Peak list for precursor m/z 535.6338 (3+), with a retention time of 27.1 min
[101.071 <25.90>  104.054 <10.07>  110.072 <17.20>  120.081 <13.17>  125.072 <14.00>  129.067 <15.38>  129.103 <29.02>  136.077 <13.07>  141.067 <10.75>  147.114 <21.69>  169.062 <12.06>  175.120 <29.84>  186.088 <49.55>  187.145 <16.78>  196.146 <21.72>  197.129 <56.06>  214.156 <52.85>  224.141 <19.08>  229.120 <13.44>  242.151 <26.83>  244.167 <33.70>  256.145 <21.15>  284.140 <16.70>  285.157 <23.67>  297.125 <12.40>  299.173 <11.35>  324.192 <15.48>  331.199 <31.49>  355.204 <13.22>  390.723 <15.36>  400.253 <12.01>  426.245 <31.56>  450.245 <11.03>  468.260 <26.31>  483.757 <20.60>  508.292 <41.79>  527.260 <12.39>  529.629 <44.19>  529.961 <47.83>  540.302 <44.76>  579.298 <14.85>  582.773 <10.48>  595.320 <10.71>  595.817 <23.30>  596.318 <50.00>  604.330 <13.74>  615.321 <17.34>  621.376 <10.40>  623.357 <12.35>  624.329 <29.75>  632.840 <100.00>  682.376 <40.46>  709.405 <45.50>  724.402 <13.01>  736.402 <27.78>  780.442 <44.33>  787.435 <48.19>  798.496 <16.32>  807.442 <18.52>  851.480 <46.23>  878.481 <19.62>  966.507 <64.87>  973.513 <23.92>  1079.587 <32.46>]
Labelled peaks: 147.114 y1 | 244.167 y2 | 331.199 y3 | 468.260 y4 | 596.318 y5 | 709.405 y6 | 355.204 y6^2+ | 780.442 y7 | 390.723 y7^2+ | 851.480 y8 | 426.245 y8^2+ | 966.507 y9 | 483.757 y9^2+ | 1079.587 y10 | 540.302 y10^2+ | 604.330 y11^2+ | 632.840 y12^2+ | 682.376 y13^2+ | 242.151 b2 | 129.103 y1-H2O | 450.245 y4-H2O | 579.298 y5-NH3 | 595.320 y11-H2O^2+ | 595.817 y11-NH3^2+ | 624.329 y12-NH3^2+ | 224.141 b2-H2O | 324.192 b3-NH3 | 508.292 b5-H2O | 621.376 b6-H2O | 736.402 b7-H2O | 807.442 b8-H2O | 878.481 b9-H2O | 101.071 a1 | 214.156 a2 | 529.629 precursor-H2O^3+ | 529.961 precursor-NH3^3+ | 186.088 int(GQ) | 229.120 int(LD) | 285.157 int(VGQ) | 299.173 int(GQL) | 110.072 H immonium
Peptide candidates:
1. QLVGQLDAALQHSPK (secure)
Modifications: none
Molecular formula: C70H117N21O22
Precursor mass error: +7.1 ppm
Source protein: Uncharacterized protein (C3Y92_19685, A0A4P6I5I3)
Stretches of unproven order: Q1-L2

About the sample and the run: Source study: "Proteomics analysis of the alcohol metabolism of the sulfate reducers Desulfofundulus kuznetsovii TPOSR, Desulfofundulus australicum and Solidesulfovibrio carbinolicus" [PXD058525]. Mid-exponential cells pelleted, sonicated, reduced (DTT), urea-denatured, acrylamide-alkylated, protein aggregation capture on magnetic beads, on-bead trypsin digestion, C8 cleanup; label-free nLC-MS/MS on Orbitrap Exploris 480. The sample: material: cells; genotype: wild type; treatment: electron donor: methanol; dose: 20 mM; medium: sulfate basal medium with cobalt and vitamin B12; time: mid-exponential phase. The proteins had been digested by trypsin. Acquisition details: instrument Orbitrap Exploris 480, fragmentation HCD.